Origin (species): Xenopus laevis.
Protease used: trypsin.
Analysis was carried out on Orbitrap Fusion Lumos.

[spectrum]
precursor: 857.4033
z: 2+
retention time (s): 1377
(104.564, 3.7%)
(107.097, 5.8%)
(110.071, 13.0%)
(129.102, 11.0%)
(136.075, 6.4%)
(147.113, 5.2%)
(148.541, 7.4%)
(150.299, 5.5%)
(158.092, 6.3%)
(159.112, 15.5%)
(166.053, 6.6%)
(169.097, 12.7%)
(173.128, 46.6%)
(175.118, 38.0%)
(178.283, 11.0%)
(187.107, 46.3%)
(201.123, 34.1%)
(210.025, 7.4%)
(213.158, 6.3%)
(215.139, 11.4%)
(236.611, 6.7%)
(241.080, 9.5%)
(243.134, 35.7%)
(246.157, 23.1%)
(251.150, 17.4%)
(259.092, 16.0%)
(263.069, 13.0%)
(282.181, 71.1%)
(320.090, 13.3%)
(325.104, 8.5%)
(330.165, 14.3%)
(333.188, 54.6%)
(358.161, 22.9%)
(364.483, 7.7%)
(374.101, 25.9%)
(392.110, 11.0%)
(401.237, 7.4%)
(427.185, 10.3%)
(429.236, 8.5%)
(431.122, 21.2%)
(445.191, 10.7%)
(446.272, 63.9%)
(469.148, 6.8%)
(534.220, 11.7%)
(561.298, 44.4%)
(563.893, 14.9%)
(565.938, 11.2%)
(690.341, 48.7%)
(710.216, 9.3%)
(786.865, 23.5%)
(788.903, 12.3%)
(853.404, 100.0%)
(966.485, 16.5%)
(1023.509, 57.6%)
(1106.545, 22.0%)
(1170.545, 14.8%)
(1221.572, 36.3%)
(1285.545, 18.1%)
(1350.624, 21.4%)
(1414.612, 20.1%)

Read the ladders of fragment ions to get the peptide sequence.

A neutral mass of 1712.792 Da follows from the precursor at m/z 857.4033 with charge 2+.

y-ion series, C-terminus onward, starting at 19.018 (water plus a proton):
y1 175.118: +156.100 = R
y2 246.157: +71.039 = A
y3 333.188: +87.031 = S
y4 446.272: +113.084 = L/I
y5 561.298: +115.026 = D
y6 690.341: +129.043 = E
y7 853.404: +163.063 = Y
y8 966.485: +113.081 = L/I
y9 1023.509: +57.024 = G
y10 1170.545: +147.036 = M(+15.99)
y12 1414.612: +244.067 = possibly D + E
Whole peptide (MH+) minus the last y ion: 299.19 = unidentified residues

With a proton (1.007) as the starting point, the b ladder from the N-terminus reads:
b2 187.107: +186.100 = possibly S + V
b4 429.236: +242.129 = possibly E + L/I, or K + N

Joining the ladders at b 187.107 and y 1414.612: 113.09 = L/I
Joining the ladders at b 429.236 and y 1414.612: 129.04 = E
Joining the ladders at b 429.236 and y 1170.545: 115.03 = D

What the steps support is {186.100}LEDM[Oxidation]GLYEDLSAR; they leave the rest open. Leu and Ile weigh the same, so both are written L.

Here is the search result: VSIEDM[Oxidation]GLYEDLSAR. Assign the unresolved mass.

The gap of 186.100 is VS, calculated 186.100.
Total: 1712.793 Da calculated, 1712.792 Da from the precursor.

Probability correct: 99%
Fragment annotation:
| m/z | ion |
|---|---|
| 175.118 | y(1) |
| 246.157 | y(2) |
| 333.188 | y(3) |
| 446.272 | y(4) |
| 561.298 | y(5) |
| 690.341 | y(6) |
| 853.404 | y(7) |
| 966.485 | y(8) |
| 1023.509 | y(9) |
| 1170.545 | y(10) |
| 1414.612 | y(12) |
| 187.107 | b(2) |
| 429.236 | b(4) |
| 158.092 | y(1)-NH3 |
| 1106.545 | y(10)-CH4SO |
| 1221.572 | y(11)-CH4SO |
| 1350.624 | y(12)-CH4SO |
| 169.097 | b(2)-H2O |
| 282.181 | b(3)-H2O |
| 159.112 | a(2) |
| 401.237 | a(4) |
| 173.128 | int. SI-CO |
| 201.123 | int. SI |
| 215.139 | int. IE-CO |
| 243.134 | int. IE |
| 263.069 | int. DM[Oxidation] |
| 320.090 | int. DM[Oxidation]G |
| 330.165 | int. SIE |
| 358.161 | int. IED |
| 374.101 | int. EDM[Oxidation]-H2O |
| 392.110 | int. EDM[Oxidation] |
| 445.191 | int. SIED |
| 136.075 | imm. Y |